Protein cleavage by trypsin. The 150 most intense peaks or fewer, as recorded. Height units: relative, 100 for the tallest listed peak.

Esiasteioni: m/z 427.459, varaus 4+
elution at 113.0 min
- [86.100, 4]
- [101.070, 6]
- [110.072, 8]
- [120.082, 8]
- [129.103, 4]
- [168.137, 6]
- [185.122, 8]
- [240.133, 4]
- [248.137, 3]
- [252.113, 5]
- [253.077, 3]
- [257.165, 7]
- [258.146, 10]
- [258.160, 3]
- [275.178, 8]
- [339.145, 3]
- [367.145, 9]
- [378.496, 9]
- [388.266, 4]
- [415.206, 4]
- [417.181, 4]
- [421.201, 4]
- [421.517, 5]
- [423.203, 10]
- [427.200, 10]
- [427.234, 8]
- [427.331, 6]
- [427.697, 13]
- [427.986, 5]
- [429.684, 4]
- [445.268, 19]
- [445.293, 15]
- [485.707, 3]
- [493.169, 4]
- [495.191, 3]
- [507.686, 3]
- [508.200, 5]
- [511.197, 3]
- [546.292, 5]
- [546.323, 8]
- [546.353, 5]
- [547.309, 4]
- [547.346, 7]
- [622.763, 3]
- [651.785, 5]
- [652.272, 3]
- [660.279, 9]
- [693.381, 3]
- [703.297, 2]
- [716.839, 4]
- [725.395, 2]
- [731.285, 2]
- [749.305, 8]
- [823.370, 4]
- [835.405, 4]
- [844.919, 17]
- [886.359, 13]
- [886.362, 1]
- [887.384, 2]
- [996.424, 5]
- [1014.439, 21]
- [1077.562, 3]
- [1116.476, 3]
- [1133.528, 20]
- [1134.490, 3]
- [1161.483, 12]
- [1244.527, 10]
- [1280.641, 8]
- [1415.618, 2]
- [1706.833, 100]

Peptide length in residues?
Peptide length = 16 residues.

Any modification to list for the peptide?
The answer is no.

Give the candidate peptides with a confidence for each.
GGHDSGTHHQFTGIQK
Match confidence: near certain

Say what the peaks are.
86.100 is imm. L/I, 101.070 is imm. Q, 110.072 is imm. H, 120.082 is imm. F, 129.103 is y1-H2O, 252.113 is b3, 257.165 is y2-H2O, 258.146 is y2-NH3, 275.178 is y2, 339.145 is a4, 367.145 is b4, 388.266 is y3, 421.517 is b12+++, 423.203 is precursor-NH3++++, 445.268 is y4, 493.169 is b6-H2O, 511.197 is b6, 546.323 is y5, 622.763 is b12-H2O++, 651.785 is b13-NH3++, 660.279 is b13++, 693.381 is y6, 716.839 is b14++, 731.285 is b8-H2O, 749.305 is b8, 886.359 is b9, 996.424 is b10-H2O, 1014.439 is b10, 1077.562 is y9-H2O, 1161.483 is b11, 1244.527 is b12-H2O, 1415.618 is b14-NH3, 1706.833 is precursor

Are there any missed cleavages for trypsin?
Missed cleavages: none.

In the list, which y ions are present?
y2, y3, y4, y5 and y6.

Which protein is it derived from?
Up-regulated during skeletal muscle growth protein 5 (XELAEV_18003917mg, A0AAF6DMB0), residues 2 to 17.